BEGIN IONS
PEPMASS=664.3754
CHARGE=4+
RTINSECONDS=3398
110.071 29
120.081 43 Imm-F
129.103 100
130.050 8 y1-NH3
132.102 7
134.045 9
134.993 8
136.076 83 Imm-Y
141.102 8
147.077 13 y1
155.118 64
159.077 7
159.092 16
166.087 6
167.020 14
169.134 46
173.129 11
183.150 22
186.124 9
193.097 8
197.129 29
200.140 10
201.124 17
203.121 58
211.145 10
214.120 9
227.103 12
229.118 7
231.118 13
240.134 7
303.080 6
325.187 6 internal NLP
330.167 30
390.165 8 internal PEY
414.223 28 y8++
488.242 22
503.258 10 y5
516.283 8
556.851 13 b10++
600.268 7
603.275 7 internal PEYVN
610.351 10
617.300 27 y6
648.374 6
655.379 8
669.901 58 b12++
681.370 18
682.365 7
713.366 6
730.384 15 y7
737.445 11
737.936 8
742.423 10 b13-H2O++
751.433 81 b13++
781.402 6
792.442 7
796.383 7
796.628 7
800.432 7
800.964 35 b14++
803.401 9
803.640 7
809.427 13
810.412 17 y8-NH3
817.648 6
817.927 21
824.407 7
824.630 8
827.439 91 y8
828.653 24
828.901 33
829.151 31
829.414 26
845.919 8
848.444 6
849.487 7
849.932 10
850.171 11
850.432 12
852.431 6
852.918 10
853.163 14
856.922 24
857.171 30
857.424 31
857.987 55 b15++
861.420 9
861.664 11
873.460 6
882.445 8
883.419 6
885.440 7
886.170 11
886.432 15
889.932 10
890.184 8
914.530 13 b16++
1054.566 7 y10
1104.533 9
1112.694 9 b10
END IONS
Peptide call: RPKLKAFLASPEYVNLPINGNGKQ
Reliability: fairly high, 90%
Mods: none
Theoretical neutral mass: 2653.4704 Da
Matched intensity: 35%
Backbone bonds with an ion: 10 of 23
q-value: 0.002
Species: Homo sapiens
Measured neutral mass: 2653.472 Da
Order not fixed by the main ion series: R1-S10, P11-E12, G20-K23

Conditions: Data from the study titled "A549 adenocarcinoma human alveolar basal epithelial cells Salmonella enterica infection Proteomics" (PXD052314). Organisms in this study: Escherichia coli and Homo sapiens. Sample details: strain: A549; material: cells. No protease digestion was performed before the peptides were measured. Instrument used: Orbitrap Exploris 480. Fragmentation used: HCD.